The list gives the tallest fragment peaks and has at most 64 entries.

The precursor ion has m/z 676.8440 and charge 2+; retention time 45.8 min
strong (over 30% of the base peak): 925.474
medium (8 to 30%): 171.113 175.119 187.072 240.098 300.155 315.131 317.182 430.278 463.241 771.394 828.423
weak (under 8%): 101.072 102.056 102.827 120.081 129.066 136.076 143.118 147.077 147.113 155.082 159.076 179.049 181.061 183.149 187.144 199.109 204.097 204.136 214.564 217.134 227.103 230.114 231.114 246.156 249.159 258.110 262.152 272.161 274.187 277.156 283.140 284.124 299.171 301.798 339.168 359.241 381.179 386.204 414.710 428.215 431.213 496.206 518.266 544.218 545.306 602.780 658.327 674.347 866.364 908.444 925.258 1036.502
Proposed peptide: LGEQPGPEDALAR
Conf.: 0.99
Modified residues: none | Chemical formula: C57H93N17O21 | Calculated monoisotopic mass: 1351.6732 Da | Precursor error: +0.2 ppm | Explained intensity: 78% | Bonds covered: 11 of 12 | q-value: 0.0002 | Precursor neutral mass: 1351.673 Da | Stretches of unproven order: L1-G2
Ions assigned: immonium Q 101.072, immonium E 102.056, a2 143.118, PG internal 155.082, GE-28 internal 159.076, b2 171.113, y1 175.119, GE internal 187.072, PE-28 internal 199.109, PE internal 227.103, EQ-28 internal 230.114, EQ-18 internal 240.098, y2 246.156, EQ internal 258.110, a3 272.161, QPG internal 283.140, GPE internal 284.124, b3 300.155, GEQ internal 315.131, y3 359.241, PGPE internal 381.179, y7(2+) 386.204, y8(2+) 414.710, b4 428.215, y4 430.278, y9(2+) 463.241, PGPED internal 496.206, y10-18(2+) 518.266, y5 545.306, y6 674.347, y7 771.394, y8 828.423, y9-17 908.444, y9 925.474, y10-17 1036.502

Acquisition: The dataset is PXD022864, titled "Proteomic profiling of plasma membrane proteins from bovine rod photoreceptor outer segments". Organisms in this study: Bos taurus and Mus musculus. Conditions of this sample: material: retina serial section; section number: 2. Cleaved with trypsin. Instrument: Q Exactive HF, HCD.